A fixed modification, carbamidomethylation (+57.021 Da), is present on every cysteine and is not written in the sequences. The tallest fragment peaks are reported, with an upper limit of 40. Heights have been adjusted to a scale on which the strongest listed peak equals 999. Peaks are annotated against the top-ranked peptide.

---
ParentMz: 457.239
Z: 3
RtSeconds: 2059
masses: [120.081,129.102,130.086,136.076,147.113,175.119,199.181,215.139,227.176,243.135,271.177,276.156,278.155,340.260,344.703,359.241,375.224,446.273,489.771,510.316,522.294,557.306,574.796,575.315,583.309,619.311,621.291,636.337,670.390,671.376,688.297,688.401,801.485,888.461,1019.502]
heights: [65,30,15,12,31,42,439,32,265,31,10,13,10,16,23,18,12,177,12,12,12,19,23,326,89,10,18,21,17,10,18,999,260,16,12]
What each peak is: 147.11: y1 +K, 276.16: y2 +E, 375.22: y3 +V, 522.29: y4 +F, 636.34: y5 +N, 621.29: b5, 129.10: y1-H2O, 130.09: y1-NH3, 619.31: y5-NH3, 120.08: Imm-F
ID: TKEDFINFVEK - 90%
Monoisotopic mass: 1368.6925 Da; Share of listed intensity explained: 7%; Bonds covered: 6 of 10; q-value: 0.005

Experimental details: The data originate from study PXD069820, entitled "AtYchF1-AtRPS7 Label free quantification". The biological material was derived from Arabidopsis thaliana. Sample details: material: whole seedlings; time: 11 days old. Digest: trypsin. Tandem mass spectra were obtained on Orbitrap Fusion Lumos by means of HCD fragmentation.